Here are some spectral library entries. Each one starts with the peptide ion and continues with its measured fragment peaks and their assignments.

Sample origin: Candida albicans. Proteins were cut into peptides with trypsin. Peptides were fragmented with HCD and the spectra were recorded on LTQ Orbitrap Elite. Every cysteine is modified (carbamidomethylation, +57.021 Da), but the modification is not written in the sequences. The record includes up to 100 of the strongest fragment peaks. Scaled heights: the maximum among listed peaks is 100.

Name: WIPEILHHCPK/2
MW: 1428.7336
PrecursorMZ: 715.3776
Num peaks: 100
101.072 17
102.056 10 imm. E
110.072 30 imm. H
116.071 6
120.082 18
129.067 7
129.103 96 y1-18
130.066 13
130.087 14 y1-17
133.044 5 imm. C(cam)
136.077 34
141.103 9
143.082 6
143.119 5
147.114 29 y1
157.134 7
159.093 19 imm. W
159.113 13
167.082 8
169.098 6
171.077 12
173.130 8
175.120 16
183.114 5
183.150 6
184.109 6
185.093 6
186.125 5
187.088 16
187.109 7
188.105 5
193.098 13
199.108 16
200.144 21
201.088 6
201.125 17
204.136 7
211.146 8
216.099 11
226.121 9
226.156 8 y2-18
227.104 43
227.155 11
227.177 5
228.135 9
229.119 5
232.112 5
235.107 6
242.116 7
242.151 5
244.131 11
244.167 27 y2
255.151 36
260.198 14
262.142 5
272.177 100 a2
283.144 6
286.105 6
298.098 19
300.173 9 b2
339.133 6
339.205 9
340.190 22 int IPE
341.150 6
341.223 12
404.198 21 y3
435.158 6 int HHC
452.747 9 y7^2+
453.267 6
454.232 15
455.308 6
487.260 15
517.266 6 y8^2+
541.260 23 y4
544.302 5
565.796 87 y9^2+
590.333 15 int PEILH
619.312 7
661.325 6
678.319 22 y5
686.418 6
687.355 7
699.404 8
707.356 5
711.383 6
717.397 39
717.710 5
727.392 14 int PEILHH
790.371 7
791.407 19 y6
860.422 5
887.426 21
897.460 11
904.489 12 y7
905.479 5
910.418 6
923.468 10
927.536 8
961.470 8
1130.585 46 y9
Estimated confidence: 0.99

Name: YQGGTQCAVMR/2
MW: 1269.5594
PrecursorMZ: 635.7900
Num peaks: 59
101.072 3 imm. Q
107.050 2
108.822 1
108.830 4
108.941 2
110.072 3
116.071 1
119.050 4
120.082 1
129.103 4
136.077 100 imm. Y
141.067 2
147.045 6
147.113 1
158.094 2 y1-17
164.072 1
175.120 15 y1
181.064 4
181.098 45
186.089 3 int QG
186.125 2
198.089 1
202.087 3
230.115 1 int TQ
247.109 1
258.077 5
262.121 2
264.135 2 a2
275.104 9 b2-17
289.135 2 y2-17
292.131 14 b2
306.161 8 y2
309.120 3
312.179 1
326.148 2
327.133 2
331.146 1 b3-18
349.154 3 b3
405.230 4 y3
437.181 2
476.266 5 y4
480.211 2
545.253 8 y10-18^2+
576.287 2
609.271 1
618.273 5
626.311 4
627.305 1
638.300 2
747.330 2 y6-17
764.357 6 y6
865.407 4 y7
922.430 9 y8
961.441 4 y9-18
962.430 3 y9-17
979.450 71 y9
1066.533 1
1090.481 8 y10-17
1107.515 2 y10
Estimated confidence: 0.99

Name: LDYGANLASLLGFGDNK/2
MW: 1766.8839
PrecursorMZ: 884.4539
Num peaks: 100
101.072 8 int GA-28
105.067 5
110.072 6
119.050 7
120.082 23 imm. F
129.067 6 int GA
129.103 27 y1-18
130.087 8 y1-17
136.077 100 imm. Y
147.114 12 y1
159.092 12
175.120 5
179.049 5
183.114 13
186.089 6 int AN
200.141 7 int NL-28
201.125 19 a2
205.098 5 int GF
216.099 24
221.094 22 int YG
221.129 5
226.120 9
227.104 6
228.135 10 int NL
229.120 24 b2
243.111 12 int GAN
244.132 8 y2-17
250.087 5
251.104 11 int DY-28
254.150 8
255.134 7
260.142 8
261.158 37 y2
262.120 5 int GFG
279.099 9 int DY
281.115 5
288.137 8
288.205 7
292.131 13 int YGA
299.173 7 int ANL
311.173 6
316.131 5
329.185 10
336.121 21 int DYG
340.188 4
356.195 9 int GANL
361.153 7
376.184 11 y3
377.145 4 int GFGD
380.157 5
382.210 5
389.147 6
392.185 5 b3
406.173 12 int YGAN
407.157 15 int DYGA
416.183 5 y4-17
433.207 41 y4
449.205 5 b4
463.202 5
474.239 10
475.228 6
481.281 5
490.233 5
492.249 7 a5
502.230 8 b5-18
519.257 9
520.247 11 b5
580.278 22 y5
589.262 7
602.268 5
617.260 17 b6-17
620.269 8 y6-17
634.283 13 b6
637.298 75 y6
639.297 8
702.350 5
730.349 6 b7-17
733.361 6 y7-17
747.374 9 b7
750.383 39 y7
863.463 18 y8
864.481 10
889.481 9
915.480 9
950.500 48 y9
960.503 10
989.532 5
1003.519 5 y10-18
1021.537 55 y10
1031.550 9
1032.540 5
1033.578 5
1102.600 9
1134.620 18 y11
1231.637 5 y12-17
1248.661 19 y12
1290.672 7
1319.711 7 y13
1376.725 11 y14
1437.714 5
Estimated confidence: 0.99

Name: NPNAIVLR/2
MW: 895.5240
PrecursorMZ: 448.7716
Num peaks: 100
101.072 18
101.108 6
102.056 16
104.054 17
110.072 19
112.088 9 imm. R-17
115.088 8
116.072 7
120.082 28
129.103 84
130.087 29
136.076 23
143.119 10
147.114 44
155.119 8
156.078 11
157.134 16
158.093 24 y1-17
167.083 7
173.093 7
173.130 6
175.120 93 y1
184.073 6
184.109 10 a2
184.146 18
185.129 14
185.165 7
187.145 22
195.077 27 b2-17
197.057 14
197.166 13
207.114 14
211.106 8
212.104 23 b2
212.140 32
213.161 7
222.088 6
223.109 8
228.099 26
240.136 64
244.131 8
256.094 13
260.198 14
266.151 27
271.178 10 y2-17
272.127 9
283.142 8 int PNA
283.178 13
284.162 12
288.204 29 y2
289.134 6
292.094 16
293.126 7
294.147 13
306.161 7
309.120 9 b3-17
311.173 53
316.163 11
328.189 7
331.236 10
333.191 21
337.189 35
342.203 7
351.205 8
361.190 6
365.184 9
382.211 11
387.202 7
387.274 55 y3
391.751 11 y7^2+
399.225 7
402.248 10
404.227 72
406.210 8
407.231 9
422.739 8
430.305 8
431.745 35
434.202 6
437.204 13
441.790 10
500.358 29 y4
508.240 35
512.307 9
517.312 100
530.307 25
559.351 7
563.297 11
571.396 47 y5
588.350 57
629.377 32
639.280 21
640.406 6
658.418 26
659.388 47
668.425 8
685.440 38 y6
694.336 7
771.502 22
785.432 21
Estimated confidence: 0.99